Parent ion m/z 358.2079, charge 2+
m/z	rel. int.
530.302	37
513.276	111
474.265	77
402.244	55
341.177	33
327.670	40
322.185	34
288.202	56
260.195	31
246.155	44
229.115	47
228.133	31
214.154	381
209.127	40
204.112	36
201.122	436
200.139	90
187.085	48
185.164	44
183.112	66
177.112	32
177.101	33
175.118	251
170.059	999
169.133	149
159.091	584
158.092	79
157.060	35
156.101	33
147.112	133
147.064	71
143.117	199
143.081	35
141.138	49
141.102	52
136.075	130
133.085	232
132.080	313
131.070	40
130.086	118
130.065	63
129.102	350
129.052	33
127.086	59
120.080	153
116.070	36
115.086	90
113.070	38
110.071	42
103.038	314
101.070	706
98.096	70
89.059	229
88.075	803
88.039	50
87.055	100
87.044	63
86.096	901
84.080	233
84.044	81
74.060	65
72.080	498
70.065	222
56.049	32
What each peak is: none
Best candidate: unidentified
Neutral mass: 714.401 Da

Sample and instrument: The proteins had been digested by trypsin. The peptide ions were fragmented by HCD.